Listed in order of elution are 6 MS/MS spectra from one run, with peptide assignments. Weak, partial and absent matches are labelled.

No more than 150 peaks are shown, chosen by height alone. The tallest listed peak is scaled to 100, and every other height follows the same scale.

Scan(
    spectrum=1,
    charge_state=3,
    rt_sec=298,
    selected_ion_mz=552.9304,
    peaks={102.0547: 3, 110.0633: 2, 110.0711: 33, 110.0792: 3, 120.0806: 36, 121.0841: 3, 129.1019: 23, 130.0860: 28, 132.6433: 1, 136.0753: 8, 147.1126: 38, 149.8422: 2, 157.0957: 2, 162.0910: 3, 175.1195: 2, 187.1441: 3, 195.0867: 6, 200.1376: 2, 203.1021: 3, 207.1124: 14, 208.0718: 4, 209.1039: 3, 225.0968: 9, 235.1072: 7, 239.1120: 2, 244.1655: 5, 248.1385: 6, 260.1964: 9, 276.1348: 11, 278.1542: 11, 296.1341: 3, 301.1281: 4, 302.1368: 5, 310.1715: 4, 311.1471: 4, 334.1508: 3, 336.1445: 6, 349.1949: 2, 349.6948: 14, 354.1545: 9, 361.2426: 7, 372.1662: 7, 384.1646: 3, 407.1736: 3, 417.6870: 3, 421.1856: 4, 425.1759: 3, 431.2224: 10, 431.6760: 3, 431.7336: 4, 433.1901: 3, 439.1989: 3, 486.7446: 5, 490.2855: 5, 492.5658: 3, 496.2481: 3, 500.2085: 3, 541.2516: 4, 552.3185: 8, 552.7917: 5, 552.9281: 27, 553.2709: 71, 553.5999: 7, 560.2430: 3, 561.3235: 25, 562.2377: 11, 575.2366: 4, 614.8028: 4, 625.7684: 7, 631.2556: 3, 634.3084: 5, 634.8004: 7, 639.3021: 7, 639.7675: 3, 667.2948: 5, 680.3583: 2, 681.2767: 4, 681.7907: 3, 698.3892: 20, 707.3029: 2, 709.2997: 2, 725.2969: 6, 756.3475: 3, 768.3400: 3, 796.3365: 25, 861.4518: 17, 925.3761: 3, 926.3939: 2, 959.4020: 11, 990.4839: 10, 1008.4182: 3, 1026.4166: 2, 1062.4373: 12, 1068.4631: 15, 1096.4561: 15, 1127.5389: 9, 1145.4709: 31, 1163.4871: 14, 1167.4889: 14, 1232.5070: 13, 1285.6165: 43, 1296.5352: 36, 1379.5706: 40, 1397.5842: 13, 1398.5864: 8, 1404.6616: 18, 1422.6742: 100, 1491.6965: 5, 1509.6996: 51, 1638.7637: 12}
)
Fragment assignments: none
Matches: unidentified

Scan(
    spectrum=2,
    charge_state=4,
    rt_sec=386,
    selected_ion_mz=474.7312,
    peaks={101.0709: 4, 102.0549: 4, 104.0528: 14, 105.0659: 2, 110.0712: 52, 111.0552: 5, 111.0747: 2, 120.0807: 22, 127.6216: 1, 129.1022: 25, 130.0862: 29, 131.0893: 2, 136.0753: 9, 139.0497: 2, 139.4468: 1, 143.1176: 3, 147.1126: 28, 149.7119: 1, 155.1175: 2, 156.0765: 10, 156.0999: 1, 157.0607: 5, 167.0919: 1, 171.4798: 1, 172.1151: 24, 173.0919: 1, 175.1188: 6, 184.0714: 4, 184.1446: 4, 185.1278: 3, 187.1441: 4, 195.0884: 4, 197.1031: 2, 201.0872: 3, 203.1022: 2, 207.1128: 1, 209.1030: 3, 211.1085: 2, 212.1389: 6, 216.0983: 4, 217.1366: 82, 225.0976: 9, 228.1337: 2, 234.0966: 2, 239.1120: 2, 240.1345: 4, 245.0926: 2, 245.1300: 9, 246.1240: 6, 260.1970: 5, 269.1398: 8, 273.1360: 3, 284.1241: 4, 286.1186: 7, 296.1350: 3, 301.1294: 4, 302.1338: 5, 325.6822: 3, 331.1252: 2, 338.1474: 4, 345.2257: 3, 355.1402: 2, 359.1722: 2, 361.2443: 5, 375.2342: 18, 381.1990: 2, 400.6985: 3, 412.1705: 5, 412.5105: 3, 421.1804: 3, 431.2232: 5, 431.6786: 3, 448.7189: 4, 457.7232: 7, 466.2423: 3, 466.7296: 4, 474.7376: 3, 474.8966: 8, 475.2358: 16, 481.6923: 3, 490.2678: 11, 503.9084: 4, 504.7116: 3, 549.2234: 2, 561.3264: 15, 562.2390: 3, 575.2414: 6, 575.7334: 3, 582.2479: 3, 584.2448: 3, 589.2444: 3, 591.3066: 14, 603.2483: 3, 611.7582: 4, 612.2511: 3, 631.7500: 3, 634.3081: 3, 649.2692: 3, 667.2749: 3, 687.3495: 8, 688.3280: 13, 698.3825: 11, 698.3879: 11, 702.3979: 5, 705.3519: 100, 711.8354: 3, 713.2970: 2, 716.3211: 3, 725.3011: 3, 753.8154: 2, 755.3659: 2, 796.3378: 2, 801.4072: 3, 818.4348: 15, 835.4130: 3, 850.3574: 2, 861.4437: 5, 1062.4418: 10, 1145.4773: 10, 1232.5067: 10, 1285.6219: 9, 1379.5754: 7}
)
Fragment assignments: none
Matches: none found

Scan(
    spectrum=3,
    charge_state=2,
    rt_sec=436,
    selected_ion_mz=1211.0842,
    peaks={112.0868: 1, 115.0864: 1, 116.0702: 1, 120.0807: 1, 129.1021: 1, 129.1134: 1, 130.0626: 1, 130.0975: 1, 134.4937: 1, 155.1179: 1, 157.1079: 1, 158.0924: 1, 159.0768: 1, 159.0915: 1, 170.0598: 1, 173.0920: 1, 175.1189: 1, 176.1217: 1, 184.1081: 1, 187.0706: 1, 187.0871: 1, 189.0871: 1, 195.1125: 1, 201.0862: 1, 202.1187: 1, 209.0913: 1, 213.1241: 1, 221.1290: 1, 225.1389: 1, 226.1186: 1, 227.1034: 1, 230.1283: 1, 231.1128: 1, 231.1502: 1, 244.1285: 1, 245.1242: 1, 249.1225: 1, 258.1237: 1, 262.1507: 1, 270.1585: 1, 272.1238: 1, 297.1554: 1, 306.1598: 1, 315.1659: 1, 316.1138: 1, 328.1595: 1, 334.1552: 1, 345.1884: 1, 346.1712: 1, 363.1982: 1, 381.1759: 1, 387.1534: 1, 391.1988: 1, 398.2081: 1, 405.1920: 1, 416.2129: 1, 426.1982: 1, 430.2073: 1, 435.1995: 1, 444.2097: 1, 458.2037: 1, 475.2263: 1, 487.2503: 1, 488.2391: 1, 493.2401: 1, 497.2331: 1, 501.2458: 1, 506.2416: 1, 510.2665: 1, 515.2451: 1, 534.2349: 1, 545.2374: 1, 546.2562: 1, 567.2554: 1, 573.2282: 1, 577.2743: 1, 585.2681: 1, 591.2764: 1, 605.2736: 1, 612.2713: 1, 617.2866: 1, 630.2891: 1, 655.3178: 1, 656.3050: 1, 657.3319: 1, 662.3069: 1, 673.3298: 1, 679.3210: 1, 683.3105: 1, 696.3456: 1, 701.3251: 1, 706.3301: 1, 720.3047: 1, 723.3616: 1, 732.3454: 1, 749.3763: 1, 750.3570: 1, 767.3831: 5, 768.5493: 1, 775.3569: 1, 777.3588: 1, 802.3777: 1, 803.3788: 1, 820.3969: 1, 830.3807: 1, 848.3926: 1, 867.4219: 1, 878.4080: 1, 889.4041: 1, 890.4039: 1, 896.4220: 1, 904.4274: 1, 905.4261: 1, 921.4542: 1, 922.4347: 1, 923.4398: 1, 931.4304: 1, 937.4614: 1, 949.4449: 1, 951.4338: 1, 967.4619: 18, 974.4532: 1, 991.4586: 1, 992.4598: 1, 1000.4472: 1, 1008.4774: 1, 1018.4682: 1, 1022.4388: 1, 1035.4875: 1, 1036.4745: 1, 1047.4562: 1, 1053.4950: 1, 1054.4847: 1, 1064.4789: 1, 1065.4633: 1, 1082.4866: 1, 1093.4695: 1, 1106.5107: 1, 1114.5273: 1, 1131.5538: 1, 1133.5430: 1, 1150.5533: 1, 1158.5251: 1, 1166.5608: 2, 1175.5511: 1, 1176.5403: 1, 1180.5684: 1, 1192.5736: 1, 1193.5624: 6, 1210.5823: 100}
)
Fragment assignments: none
Matches: none found

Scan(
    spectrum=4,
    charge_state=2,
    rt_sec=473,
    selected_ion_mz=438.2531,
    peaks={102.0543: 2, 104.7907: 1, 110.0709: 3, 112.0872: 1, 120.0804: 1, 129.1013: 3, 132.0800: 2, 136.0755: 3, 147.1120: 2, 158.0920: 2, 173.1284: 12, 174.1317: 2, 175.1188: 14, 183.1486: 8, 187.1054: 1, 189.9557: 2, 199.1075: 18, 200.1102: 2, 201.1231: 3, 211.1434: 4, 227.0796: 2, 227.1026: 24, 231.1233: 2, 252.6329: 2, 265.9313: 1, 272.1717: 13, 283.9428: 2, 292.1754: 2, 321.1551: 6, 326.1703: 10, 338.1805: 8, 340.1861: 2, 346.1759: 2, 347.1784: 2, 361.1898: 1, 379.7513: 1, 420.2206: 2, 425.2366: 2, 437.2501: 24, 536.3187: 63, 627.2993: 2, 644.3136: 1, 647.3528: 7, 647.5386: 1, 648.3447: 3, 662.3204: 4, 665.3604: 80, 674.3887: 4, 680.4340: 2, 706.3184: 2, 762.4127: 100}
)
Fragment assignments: [(102.0543, "immonium E"), (112.0872, "immonium R-NH3"), (136.0755, "immonium Y"), (158.0920, "y1-NH3"), (175.1188, "y1"), (183.1486, "a2"), (199.1075, "PE-CO internal"), (200.1102, "PE-CO internal isotope"), (211.1434, "b2"), (227.1026, "PE internal"), (321.1551, "y2-NH3"), (326.1703, "PEV internal"), (338.1805, "y2"), (340.1861, "b3"), (420.2206, "y3-NH3"), (425.2366, "PEVV internal"), (536.3187, "y4"), (647.3528, "y5-H2O"), (665.3604, "y5"), (762.4127, "y6")]
Matches: {"LPEVVYR": "80%", "other": "20%"}

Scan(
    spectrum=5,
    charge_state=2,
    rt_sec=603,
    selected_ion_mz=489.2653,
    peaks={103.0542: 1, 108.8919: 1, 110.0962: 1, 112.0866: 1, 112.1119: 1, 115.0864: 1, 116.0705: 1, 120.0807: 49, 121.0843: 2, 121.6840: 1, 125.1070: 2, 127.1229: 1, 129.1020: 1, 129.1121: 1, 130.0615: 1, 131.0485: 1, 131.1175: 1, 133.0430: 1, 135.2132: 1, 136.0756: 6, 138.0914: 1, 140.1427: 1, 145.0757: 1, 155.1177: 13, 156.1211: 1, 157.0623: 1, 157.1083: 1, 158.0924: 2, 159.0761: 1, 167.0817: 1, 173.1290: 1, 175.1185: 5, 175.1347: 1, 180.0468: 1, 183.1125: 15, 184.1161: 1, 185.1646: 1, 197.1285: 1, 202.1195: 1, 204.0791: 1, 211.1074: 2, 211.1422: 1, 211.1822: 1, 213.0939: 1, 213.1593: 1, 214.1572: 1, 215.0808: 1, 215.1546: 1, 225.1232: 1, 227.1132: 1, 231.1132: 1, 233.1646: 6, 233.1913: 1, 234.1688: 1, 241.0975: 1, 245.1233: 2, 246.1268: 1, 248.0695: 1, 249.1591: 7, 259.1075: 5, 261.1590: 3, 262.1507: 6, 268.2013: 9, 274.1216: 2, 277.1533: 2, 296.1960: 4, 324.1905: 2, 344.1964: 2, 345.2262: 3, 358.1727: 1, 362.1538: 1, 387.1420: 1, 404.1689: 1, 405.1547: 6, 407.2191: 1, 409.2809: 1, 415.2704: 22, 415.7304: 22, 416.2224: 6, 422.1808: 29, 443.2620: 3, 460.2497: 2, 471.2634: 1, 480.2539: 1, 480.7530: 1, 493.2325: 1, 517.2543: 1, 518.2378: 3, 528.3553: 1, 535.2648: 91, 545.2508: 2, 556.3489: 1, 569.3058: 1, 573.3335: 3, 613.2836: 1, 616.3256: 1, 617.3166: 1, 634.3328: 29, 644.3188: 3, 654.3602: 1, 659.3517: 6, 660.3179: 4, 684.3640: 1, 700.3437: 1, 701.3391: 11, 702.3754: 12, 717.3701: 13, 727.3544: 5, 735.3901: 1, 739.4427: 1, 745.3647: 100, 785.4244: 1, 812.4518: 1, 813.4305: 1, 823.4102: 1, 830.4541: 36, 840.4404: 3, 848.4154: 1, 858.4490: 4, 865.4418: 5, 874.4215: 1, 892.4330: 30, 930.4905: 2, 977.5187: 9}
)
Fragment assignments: none
Matches: unknown

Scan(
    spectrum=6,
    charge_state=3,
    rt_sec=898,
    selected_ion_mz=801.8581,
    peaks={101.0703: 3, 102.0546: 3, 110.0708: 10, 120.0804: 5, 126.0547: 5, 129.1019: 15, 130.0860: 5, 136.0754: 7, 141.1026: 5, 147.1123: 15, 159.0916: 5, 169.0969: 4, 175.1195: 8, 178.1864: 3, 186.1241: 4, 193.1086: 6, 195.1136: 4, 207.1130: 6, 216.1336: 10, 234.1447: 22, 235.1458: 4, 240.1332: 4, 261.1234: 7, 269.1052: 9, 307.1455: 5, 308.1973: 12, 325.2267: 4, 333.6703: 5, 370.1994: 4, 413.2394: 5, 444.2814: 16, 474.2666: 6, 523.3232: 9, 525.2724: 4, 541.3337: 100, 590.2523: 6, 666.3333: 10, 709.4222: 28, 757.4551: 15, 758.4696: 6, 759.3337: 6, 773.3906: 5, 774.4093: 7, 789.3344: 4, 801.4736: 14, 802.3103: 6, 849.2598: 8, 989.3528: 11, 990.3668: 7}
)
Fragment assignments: none
Matches: unknown

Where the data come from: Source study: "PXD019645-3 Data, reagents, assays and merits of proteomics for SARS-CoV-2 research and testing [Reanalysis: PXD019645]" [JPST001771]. Conditions of this sample: material: cells. Proteins were subjected to digestion with trypsin. The spectra were recorded on Orbitrap Fusion Lumos.